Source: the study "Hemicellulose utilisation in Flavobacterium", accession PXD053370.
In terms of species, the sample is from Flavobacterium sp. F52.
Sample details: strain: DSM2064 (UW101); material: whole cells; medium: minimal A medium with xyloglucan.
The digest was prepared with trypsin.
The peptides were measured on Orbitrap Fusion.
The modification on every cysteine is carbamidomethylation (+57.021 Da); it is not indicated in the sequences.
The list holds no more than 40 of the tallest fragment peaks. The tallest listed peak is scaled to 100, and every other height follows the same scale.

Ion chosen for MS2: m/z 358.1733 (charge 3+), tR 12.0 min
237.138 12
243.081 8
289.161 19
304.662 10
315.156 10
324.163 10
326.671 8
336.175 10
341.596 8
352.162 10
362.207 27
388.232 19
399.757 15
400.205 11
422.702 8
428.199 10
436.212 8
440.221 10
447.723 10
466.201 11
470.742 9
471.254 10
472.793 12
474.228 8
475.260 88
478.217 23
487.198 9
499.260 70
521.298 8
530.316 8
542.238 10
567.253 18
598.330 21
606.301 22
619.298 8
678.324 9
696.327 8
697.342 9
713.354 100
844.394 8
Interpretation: VEMDVHNTK
Confidence: secure
Alternatives: none close
Modified residues: none
Molecular formula: C44H73N13O16S
Intensity explained: 37%
Cleavages seen: 4 of 8
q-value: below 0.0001
Observed mass: 1071.498 Da
Order taken from the database: V1-E2, H6-K9
Ion assignments: 713.354 y6, 499.260 y4, 478.217 y8-H2O++, 598.330 y5, 466.201 int DVHN, 352.162 int DVH, 696.327 y6-NH3, 844.394 y7, 422.702 y7++